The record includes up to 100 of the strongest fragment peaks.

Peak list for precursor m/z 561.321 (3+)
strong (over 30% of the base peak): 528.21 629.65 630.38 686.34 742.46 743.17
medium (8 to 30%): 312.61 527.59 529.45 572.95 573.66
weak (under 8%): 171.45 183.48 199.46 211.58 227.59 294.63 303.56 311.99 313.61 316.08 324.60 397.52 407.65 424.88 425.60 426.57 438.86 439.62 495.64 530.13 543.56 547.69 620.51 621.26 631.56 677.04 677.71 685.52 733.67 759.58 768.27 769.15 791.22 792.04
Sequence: TPLIISGQIERPTEK
Probability: 0.99
Theoretical neutral mass: 1680.9410 Da
Matched intensity: 56%
Cleavages seen: 6 of 14
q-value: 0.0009
Source protein: Protein translocase subunit SecA (secA, B1XL02)
Location: 224-238
Order not shown by the fragments: S6-I9, E10-K15
Labelled peaks: b(2) at 199.46, b(3) at 312.61, b(4) at 425.60, b(4) M+1 at 426.57, y(13)+++ at 495.64, y(10)++ at 572.95, y(11)++ at 629.65, y(12)++ at 686.34, y(13)++ at 742.46, y(6) at 759.58, y(14)++ at 791.22

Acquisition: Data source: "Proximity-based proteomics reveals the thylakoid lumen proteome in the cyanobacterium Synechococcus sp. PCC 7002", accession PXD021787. Species listed for the study: Synechococcus sp. and Picosynechococcus sp. PCC 7002. The sample: strain: PCC 7002; material: cells; medium: A+ medium, 37 °C, continuous light; treatment: biotin-phenol 2.5 mM 30 min then H2O2 10 mM 1 min (APEX2 labelling); extract: streptavidin enrichment of biotinylated proteins, on-bead trypsin digest. Protease for the digest: trypsin. Run on Q Exactive HF-X. Fragment m/z values are accurate only to about 0.5.